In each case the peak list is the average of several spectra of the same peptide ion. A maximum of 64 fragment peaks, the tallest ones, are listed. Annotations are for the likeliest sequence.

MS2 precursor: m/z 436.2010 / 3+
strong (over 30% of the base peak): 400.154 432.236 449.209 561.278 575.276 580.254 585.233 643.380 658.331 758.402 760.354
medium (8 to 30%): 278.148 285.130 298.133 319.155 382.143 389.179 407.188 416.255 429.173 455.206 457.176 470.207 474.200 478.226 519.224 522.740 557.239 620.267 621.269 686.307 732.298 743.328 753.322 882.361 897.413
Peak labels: 278.148: y2, 298.133: internal-PAE, 389.179: y3-H2O, 400.154: internal-DFH, 407.188: y3, 429.173: internal-PAEM, 449.209: y8^2+, 457.176: internal-DFHG, 470.207: internal-FHGQ, 478.226: y4, 522.740: y9^2+, 575.276: y5, 580.254: y10^2+, 686.307: y6-NH3, 732.298: b6, 743.328: y7-NH3, 760.354: y7, 897.413: y8
Best match: FDFHGQPAEMK
P(correct): 0.99
Molecular formula: C59H83N15O17S
Calculated monoisotopic mass: 1305.5812 Da
Cleavages seen: 8 of 10
Residues the ladder does not order: G5-Q6, M10-K11

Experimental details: In terms of species, the sample is from Zea mays. The peptide ions were fragmented by CID.